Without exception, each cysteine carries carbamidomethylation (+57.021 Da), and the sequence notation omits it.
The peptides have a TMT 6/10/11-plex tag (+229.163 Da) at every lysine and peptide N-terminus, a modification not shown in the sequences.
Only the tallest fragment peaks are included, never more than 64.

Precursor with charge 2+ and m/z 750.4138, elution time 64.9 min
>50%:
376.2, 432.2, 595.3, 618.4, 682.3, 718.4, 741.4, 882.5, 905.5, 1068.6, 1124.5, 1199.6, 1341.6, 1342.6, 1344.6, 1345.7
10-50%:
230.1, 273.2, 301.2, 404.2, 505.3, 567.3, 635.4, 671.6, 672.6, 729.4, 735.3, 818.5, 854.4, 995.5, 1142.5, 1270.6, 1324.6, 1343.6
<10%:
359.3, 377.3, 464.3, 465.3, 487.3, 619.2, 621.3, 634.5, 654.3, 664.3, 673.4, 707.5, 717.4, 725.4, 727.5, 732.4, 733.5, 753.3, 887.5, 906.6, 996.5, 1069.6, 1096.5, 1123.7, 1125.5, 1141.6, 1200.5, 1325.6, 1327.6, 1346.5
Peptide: AMYSAELEK
ID confidence: 99%
Backbone bonds with an ion: 8 of 8 | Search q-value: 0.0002 | Source protein: Thyroid receptor-interacting protein 11 (TRIP11, Q15643) | Protein's organism: Homo sapiens
Explained peaks:
| m/z | ion |
|---|---|
| 376.2 | y1 |
| 505.3 | y2 |
| 618.4 | y3 |
| 818.5 | y5 |
| 905.5 | y6 |
| 1068.6 | y7 |
| 1199.6 | y8 |
| 301.2 | b1 |
| 432.2 | b2 |
| 595.3 | b3 |
| 682.3 | b4 |
| 753.3 | b5 |
| 882.5 | b6 |
| 995.5 | b7 |
| 1124.5 | b8 |
| 359.3 | y1-NH3 |
| 487.3 | y2-H2O |
| 729.4 | y4-H2O |
| 887.5 | y6-H2O |
| 664.3 | b4-H2O |
| 735.3 | b5-H2O |
| 273.2 | a1 |
| 404.2 | a2 |
| 567.3 | a3 |
| 654.3 | a4 |
| 725.4 | a5 |
| 854.4 | a6 |
| 1096.5 | a8 |
| 741.4 | p-H2O++ |
| 377.3 | y1 M+1 |
| 619.2 | y3 M+1 |
| 906.6 | y6 M+1 |
| 996.5 | b7 M+1 |
| 1069.6 | y7 M+1 |
| 1125.5 | b8 M+1 |
| 1200.5 | y8 M+1 |

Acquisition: This one is from Homo sapiens. Sample details: run type: fraction series; strain: Jurkat; material: cells; health: T-cell acute lymphoblastic leukemia cell line; time: 4 hours; tmt channels: vehicle (DMSO) x3, ALV1 1 µM, ALV2 1 µM; fraction: 4. enzyme=trypsin. Fragmentation: CID; instrument: Orbitrap Fusion Lumos. Expect fragment mass errors of up to 0.5 m/z.